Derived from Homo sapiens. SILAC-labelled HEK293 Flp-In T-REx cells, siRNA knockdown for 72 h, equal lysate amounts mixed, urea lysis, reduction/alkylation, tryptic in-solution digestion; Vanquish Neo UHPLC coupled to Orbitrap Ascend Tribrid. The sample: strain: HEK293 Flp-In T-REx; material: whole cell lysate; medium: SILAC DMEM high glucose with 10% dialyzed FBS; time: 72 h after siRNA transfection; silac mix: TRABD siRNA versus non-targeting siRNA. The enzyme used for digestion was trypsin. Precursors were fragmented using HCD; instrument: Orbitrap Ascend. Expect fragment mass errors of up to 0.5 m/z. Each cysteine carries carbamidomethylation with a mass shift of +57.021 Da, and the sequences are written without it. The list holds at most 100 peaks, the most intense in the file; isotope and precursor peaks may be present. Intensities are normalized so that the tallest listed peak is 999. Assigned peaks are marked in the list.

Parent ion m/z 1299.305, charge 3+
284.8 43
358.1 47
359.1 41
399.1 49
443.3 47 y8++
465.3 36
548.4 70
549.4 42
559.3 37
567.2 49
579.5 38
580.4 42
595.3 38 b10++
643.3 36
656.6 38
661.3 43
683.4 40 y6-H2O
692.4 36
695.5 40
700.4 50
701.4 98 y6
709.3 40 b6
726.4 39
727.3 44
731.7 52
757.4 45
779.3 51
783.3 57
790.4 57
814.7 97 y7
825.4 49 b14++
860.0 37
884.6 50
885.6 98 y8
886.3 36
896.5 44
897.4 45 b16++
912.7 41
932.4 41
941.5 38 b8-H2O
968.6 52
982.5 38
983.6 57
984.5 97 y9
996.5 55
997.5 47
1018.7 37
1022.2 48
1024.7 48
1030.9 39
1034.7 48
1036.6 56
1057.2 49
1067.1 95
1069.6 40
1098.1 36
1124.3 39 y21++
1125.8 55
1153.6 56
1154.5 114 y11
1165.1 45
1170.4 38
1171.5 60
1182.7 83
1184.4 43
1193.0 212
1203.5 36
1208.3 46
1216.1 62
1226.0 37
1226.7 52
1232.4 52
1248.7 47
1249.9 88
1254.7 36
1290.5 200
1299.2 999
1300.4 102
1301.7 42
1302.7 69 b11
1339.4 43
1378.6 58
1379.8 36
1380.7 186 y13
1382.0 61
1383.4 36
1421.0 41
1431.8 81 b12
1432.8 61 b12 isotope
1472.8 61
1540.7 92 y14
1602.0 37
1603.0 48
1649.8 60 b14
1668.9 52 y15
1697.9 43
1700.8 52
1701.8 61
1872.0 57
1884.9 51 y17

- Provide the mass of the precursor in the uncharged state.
  Mass (neutral) 3894.893 Da, computed as (m/z − 1.00728) × 3.

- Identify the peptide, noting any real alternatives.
  - FHLTPLSYETLEFASGFASEQCPEGIVAISTNTLR(+10.01), secure, 99%

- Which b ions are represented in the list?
  b6, b10, b11, b12, b14 and b16.